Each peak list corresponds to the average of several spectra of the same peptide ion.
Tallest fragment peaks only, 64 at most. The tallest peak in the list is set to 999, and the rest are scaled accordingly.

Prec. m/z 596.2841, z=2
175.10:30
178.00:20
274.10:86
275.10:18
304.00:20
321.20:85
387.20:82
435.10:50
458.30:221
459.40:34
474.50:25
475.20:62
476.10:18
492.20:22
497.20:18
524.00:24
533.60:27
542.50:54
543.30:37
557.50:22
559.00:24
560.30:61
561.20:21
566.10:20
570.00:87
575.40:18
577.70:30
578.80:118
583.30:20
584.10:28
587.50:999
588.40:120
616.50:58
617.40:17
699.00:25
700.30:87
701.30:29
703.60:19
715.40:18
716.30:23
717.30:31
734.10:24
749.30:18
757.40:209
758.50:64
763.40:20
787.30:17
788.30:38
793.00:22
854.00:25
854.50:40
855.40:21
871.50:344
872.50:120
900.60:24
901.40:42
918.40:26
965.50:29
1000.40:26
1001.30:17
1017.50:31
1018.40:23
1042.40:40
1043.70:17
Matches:
1. C[+57.0215]C[+57.0215]NGLEALVR (confidence 99%)
Mods: carbamidomethylation on C1 and carbamidomethylation on C2; Calculated mass: 1190.5536 Da; Cleavages seen: 7 of 9; Source protein: Pentafunctional AROM polypeptide (aro1, Q9P7R0); Species: Schizosaccharomyces pombe
Labelled peaks: y1 (175.10); y2 (274.10); b2 (321.20); y3 (387.20); b3 (435.10); y4 (458.30); y4+i (459.40); b4-NH3 (475.20); b4-NH3+i (476.10); b4 (492.20); y6 (700.30); y6+i (701.30); b6-H2O (716.30); b6-NH3 (717.30); b6 (734.10); y7 (757.40); y7+i (758.50); b7-H2O (787.30); b7-NH3 (788.30); y8-NH3 (854.50); y8-NH3+i (855.40); y8 (871.50); y8+i (872.50); b8-NH3 (901.40); b8 (918.40); b9-NH3 (1000.40); b9-NH3+i (1001.30); b9 (1017.50); b9+i (1018.40)

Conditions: Material from Schizosaccharomyces pombe was analysed. Fragmentation method: CID. MS2 resolution: low (0.5 m/z tolerance).